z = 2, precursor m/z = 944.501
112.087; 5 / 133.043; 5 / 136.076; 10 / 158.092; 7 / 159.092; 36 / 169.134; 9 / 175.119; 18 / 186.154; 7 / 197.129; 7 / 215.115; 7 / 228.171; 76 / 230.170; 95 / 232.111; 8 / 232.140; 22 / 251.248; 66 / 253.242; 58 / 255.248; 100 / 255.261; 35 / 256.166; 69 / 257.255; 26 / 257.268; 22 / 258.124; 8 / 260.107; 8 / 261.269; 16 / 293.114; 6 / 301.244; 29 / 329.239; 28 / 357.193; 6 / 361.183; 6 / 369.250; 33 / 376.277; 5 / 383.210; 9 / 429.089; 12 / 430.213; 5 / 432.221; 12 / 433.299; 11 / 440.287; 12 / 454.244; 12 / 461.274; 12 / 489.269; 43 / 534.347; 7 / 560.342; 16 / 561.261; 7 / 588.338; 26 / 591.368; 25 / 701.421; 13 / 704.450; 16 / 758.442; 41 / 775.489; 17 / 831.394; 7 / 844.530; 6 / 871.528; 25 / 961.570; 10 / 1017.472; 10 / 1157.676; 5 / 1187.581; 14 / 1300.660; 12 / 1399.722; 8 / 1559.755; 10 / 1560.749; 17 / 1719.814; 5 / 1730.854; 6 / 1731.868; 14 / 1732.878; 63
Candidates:
1) (tmt)-VC(cam)VLGLWAAQEAEGR (0.99)
Molecular formula: C80[13C]4H135N22[15N]O24S
Monoisotopic mass: 1886.9876 Da
Share of listed intensity explained: 40%
Bonds covered: 12 of 14
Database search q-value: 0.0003
Order not fixed by the main ion series: A8-Q10
Annotated peaks: 112.087 R-NH3 immonium, 133.043 C(cam) immonium, 158.092 y(1)-NH3, 159.092 W immonium, 175.119 y(1), 215.115 y(2)-NH3, 230.170 tag ion, 232.140 y(2), 301.244 a(1), 329.239 b(1), 357.193 GLW internal, 361.183 y(3), 430.213 C(cam)VLG internal, 432.221 y(4), 461.274 a(2), 489.269 b(2), 560.342 a(3), 561.261 y(5), 588.338 b(3), 701.421 b(4), 758.442 b(5), 831.394 y(8), 871.528 b(6), 1017.472 y(9), 1187.581 y(11), 1300.660 y(12), 1399.722 y(13), 1559.755 y(14), 1560.749 y(14) isotope

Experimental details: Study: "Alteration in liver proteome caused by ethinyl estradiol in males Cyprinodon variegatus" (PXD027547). The specimen is from Cyprinodon variegatus. Sample conditions: run type: fraction series; material: liver; sex: male; TMT mix: 5 ethinyl estradiol 100 ng/L pools and 5 solvent control (DMSO) pools; time: 7 days exposure. The peptides come from proteins digested with trypsin. Instrument of acquisition: LTQ Orbitrap Elite.